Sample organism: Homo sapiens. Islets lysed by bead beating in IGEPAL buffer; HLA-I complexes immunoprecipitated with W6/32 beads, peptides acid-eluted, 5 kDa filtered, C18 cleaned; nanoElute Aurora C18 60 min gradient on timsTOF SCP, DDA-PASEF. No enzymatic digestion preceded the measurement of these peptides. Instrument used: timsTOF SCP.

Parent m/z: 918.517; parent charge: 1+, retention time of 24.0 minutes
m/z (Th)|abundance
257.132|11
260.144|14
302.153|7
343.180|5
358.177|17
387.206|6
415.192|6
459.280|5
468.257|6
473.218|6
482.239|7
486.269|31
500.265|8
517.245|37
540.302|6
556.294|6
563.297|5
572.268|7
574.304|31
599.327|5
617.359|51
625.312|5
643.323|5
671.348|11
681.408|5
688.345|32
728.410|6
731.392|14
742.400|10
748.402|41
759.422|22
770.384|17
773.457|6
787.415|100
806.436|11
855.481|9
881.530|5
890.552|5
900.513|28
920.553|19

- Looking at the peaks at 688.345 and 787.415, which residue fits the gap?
  The peaks are 99.070 apart, matching valine (V) with residue mass 99.068.

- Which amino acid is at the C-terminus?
  That is leucine or isoleucine (L/I).

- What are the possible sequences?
  AVMKSGNVL - 99%

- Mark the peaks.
  260.14 [internal MK], 302.15 [b3], 358.18 [internal SGNV], 556.29 [b6-18], 574.30 [b6], 617.36 [y6], 688.35 [b7], 748.40 [y7], 759.42 [a8], 770.38 [b8-17], 787.42 [b8]

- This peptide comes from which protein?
  Laminin subunit alpha-5 (LAMA5, O15230), residues 3609 to 3617.

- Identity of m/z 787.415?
  You are looking at b8 at m/z 787.415, which corresponds to the first 8 residues (AVMKSGNV), charge 1+.